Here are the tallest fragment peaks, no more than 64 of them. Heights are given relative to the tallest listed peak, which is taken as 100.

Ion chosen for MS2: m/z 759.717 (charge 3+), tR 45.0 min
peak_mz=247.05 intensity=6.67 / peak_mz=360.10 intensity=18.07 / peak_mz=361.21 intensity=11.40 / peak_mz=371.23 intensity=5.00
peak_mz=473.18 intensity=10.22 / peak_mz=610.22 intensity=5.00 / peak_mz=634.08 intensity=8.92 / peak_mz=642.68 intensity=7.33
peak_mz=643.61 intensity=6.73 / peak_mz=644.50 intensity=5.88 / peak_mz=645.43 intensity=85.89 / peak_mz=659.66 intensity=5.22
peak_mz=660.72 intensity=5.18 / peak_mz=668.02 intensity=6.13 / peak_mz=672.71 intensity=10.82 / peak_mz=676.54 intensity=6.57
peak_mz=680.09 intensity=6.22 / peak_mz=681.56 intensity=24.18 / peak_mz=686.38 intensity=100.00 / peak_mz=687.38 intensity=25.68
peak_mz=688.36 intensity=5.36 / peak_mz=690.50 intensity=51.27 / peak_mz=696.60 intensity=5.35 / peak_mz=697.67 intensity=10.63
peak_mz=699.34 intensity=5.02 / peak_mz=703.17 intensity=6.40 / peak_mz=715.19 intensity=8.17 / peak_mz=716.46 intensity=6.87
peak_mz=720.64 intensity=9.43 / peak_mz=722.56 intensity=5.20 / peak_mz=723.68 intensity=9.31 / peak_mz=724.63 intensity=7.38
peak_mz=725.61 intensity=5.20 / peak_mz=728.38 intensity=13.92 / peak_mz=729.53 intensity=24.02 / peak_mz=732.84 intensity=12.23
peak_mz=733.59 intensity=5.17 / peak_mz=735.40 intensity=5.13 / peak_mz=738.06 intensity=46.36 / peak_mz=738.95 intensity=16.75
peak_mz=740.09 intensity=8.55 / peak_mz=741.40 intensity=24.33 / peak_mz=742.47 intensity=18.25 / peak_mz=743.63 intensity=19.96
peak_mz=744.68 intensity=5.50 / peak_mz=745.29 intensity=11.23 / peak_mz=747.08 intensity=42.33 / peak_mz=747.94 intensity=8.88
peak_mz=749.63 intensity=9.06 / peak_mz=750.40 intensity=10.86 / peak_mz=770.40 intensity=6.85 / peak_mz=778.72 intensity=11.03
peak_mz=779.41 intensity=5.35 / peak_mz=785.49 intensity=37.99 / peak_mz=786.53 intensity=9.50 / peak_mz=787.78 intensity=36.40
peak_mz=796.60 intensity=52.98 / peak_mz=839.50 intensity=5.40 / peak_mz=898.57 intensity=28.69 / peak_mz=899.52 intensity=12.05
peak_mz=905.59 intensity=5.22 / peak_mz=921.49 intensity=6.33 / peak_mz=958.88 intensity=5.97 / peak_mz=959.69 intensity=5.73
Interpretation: VSSHPAGGGNGGSSNLLVPLDWR
ID confidence: probable
Modified residues: none
Molecular formula: C98H153N31O32
Protein: 50S ribosomal protein L2, putative (Tb05.27M3.500, Q57Z57)
Protein's organism: Trypanosoma brucei
Ion assignments: y2 (361.21), y5 (686.38), y6 (785.49), y7 (898.57), b9 (750.40), b11 (921.49), b15++ (634.08), b16++ (690.50), b17++ (747.08), b18++ (796.60), b16-H2O++ (681.56), b17-H2O++ (738.06), y5 isotope (687.38), y6 isotope (786.53), y7 isotope (899.52)

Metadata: Sample source (organism): Trypanosoma brucei brucei TREU927. Affinity-purified small subunit assembly intermediate of the Trypanosoma brucei mitochondrial ribosome was analysed by LC-MS/MS to inventory mitoribosomal proteins and maturation factors. The inventory supported a cryo-EM structure. No comparison groups are designed. Experimental condition: strain: TREU927; material: affinity-purified mitoribosomal small subunit assembly intermediate. The enzyme used for digestion was trypsin. For these measurements the instrument was LTQ Orbitrap Elite. Fragments were measured at unit resolution, so match them within 0.5 m/z.